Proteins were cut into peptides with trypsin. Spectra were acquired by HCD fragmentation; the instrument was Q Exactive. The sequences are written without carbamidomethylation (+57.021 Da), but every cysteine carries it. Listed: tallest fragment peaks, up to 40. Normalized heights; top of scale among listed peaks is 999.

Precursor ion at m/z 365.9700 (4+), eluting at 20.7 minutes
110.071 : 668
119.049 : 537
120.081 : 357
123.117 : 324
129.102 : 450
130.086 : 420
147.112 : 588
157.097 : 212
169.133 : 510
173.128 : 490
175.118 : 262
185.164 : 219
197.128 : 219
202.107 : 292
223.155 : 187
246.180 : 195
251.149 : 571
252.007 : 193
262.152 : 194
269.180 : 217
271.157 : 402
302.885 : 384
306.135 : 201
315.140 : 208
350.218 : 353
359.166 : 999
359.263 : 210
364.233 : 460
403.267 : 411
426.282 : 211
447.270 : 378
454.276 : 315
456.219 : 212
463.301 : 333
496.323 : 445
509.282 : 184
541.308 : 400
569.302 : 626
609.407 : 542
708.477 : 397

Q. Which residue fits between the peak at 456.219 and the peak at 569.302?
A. Between the peaks lies a gap of 113.083, matching leucine or isoleucine (L/I), for which the residue mass is 113.084.

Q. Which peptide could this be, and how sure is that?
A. DSRPLSPVLHLVK
How sure: 99%
Lower-ranked matches: none

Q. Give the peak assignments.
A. {"imm. H": 110.071, "y1-18": 129.102, "y1-17": 130.086, "y1": 147.112, "int PV-28": 169.133, "int PV": 197.128, "int LH-28": 223.155, "y2": 246.180, "int LH": 251.149, "y7^3+": 269.180, "int VLH": 350.218, "b3": 359.166, "y3": 359.263, "int LHL": 364.233, "y7^2+": 403.267, "int PVLH": 447.270, "int SRPL": 454.276, "b4": 456.219, "int VLHL": 463.301, "y4": 496.323, "a5": 541.308, "b5": 569.302, "y5": 609.407, "y6": 708.477}

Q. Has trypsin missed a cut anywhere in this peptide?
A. None present.